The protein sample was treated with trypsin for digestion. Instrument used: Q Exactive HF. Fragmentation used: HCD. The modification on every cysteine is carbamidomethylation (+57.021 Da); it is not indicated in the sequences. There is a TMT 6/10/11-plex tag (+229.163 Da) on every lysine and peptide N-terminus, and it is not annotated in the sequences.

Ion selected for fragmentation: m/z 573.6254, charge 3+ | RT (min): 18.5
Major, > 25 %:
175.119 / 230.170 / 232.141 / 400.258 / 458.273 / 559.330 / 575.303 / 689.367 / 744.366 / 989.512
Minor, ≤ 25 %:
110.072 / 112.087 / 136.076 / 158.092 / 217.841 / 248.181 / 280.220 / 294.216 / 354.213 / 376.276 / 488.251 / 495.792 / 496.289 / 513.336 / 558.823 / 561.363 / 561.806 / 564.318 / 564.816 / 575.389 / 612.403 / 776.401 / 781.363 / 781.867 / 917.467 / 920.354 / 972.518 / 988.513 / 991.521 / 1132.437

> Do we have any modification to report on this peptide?
Yes, the peptide carries deamidation on N8.

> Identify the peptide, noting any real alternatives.
KPDCYYSN[Deamidated]GR, 99%

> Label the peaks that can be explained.
112.09: Imm-R-NH3, 136.08: Imm-Y, 158.09: y1-NH3, 175.12: y1, 230.17: tag ion, 232.14: y2, 294.22: b1 2+, 400.26: b3 2+, 561.81: b5 2+, 744.37: b8 2+, 920.35: y7, 1132.44: y9

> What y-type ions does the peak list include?
y1, y2, y7 and y9.

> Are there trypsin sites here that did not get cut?
Zero.

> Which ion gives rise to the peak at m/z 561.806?
Peak m/z 561.806 -> b5 2+: the first 5 residues (KPDCY), charge 2+.

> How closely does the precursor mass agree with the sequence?
Against the calculated m/z of 573.6239, the error is +2.6 ppm.